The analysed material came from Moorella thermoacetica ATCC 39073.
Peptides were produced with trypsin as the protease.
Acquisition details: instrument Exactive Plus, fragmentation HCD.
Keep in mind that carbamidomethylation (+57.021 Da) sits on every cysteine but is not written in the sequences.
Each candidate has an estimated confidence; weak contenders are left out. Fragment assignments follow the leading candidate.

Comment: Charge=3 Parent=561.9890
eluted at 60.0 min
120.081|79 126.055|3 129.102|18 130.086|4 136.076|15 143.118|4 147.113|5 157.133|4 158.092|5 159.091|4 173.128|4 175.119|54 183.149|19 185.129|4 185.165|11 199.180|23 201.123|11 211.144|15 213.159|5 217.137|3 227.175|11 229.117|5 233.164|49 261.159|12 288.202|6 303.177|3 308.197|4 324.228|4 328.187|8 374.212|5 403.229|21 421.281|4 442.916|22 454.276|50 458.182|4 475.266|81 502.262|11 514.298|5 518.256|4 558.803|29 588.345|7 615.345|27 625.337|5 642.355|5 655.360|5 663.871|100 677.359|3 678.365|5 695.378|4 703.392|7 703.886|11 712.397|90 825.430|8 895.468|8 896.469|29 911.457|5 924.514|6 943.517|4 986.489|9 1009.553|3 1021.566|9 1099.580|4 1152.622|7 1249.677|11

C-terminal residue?
Arginine [R].

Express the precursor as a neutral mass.
Neutral mass: 1682.945 Da; formula: (m/z − 1.00728) × 3.

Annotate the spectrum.
175.119 → y1
403.229 → y3
518.256 → y4
502.262 → y8^2+
558.803 → y9^2+
615.345 → y10^2+
663.871 → y11^2+
442.916 → y11^3+
712.397 → y12^2+
475.266 → y12^3+
261.159 → b2
158.092 → y1-NH3
986.489 → y8-NH3
1099.580 → y9-NH3
655.360 → y11-NH3^2+
703.392 → y12-H2O^2+
703.886 → y12-NH3^2+
233.164 → a2
173.128 → int VT-CO
183.149 → int LP-CO
185.165 → int IV-CO
199.180 → int LI-CO
201.123 → int VT
211.144 → int LP
213.159 → int IV
227.175 → int LI
229.117 → int DI
308.197 → int LPP
324.228 → int PLI
421.281 → int LPPL
120.081 → immonium F

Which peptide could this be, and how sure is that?
1. FLPPLIVTREDIDR (90%)